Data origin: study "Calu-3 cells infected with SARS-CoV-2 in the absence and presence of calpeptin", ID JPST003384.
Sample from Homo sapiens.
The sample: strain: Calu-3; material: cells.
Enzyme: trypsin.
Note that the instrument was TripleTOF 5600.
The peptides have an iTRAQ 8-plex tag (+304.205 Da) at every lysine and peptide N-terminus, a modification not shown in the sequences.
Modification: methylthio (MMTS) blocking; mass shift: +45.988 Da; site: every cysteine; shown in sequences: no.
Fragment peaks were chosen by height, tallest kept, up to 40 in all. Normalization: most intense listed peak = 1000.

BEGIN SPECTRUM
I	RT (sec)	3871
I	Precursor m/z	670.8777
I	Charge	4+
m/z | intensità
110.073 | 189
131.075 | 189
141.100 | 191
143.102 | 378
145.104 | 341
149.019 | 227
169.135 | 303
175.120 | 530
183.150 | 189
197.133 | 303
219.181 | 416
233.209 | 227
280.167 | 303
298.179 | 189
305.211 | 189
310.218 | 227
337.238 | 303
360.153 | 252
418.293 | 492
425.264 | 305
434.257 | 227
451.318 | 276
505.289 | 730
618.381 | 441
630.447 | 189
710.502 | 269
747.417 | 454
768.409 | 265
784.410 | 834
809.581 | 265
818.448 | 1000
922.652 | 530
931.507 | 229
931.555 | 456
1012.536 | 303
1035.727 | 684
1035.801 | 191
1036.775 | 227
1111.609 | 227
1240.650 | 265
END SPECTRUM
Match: EALEALVPVTIEVEVPFDLHR
Conf.: very high, 99%
Mods: only the fixed ones; Molecular formula: C116[13C]7H198N29[15N]O36; Backbone bonds with an ion: 12 of 20; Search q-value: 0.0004; Protein match: Vigilin (HDLBP, Q00341); Residues: 965-985; Protein's organism: Homo sapiens
Assignments:
110.073 → immonium H
175.120 → y1
280.167 → internal PVT-H2O
298.179 → internal PVT
425.264 → y3
434.257 → b1
505.289 → b2
618.381 → b3
747.417 → b4
768.409 → y13-H2O 2+
784.410 → y6
818.448 → b5
931.555 → b6
1012.536 → y8
1111.609 → y9
1240.650 → y10